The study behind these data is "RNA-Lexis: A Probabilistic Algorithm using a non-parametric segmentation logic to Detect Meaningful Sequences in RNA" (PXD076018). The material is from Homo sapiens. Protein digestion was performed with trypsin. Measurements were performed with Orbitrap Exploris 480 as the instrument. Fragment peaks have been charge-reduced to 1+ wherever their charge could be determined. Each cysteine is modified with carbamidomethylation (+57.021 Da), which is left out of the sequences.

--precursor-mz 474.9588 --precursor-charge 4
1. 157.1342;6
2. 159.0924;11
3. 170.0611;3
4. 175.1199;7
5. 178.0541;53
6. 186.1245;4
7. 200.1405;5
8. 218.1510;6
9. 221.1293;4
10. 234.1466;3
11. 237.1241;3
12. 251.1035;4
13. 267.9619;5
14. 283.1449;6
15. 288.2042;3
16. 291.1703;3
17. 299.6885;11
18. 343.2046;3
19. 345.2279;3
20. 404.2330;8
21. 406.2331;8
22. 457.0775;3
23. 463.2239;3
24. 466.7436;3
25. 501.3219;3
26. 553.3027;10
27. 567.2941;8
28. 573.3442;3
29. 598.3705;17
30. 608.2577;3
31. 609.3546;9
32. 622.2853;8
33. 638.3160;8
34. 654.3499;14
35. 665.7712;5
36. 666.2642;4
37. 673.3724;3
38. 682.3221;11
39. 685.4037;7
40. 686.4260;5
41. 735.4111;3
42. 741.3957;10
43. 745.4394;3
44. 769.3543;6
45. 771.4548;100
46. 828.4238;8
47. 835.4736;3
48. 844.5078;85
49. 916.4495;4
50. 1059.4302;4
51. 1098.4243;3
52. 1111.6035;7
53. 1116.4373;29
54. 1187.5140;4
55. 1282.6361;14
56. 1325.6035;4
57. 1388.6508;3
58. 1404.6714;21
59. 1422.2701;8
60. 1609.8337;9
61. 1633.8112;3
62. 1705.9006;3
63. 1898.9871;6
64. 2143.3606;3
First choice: GTFHDDRDDGVDYWAK
Chance of being right: 90%
Mods: none; Calculated monoisotopic mass: 1895.8075 Da; Precursor error: -0.7 ppm; Backbone bonds with an ion: 5 of 15; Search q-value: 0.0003
Interpreted peaks:
1116.44  b10
159.09  Imm-W
682.32  y5
567.29  y4
404.23  y3
218.15  y2
665.77  b12^2+
200.14  y2-H2O
1098.42  b10-H2O
608.26  b11^2+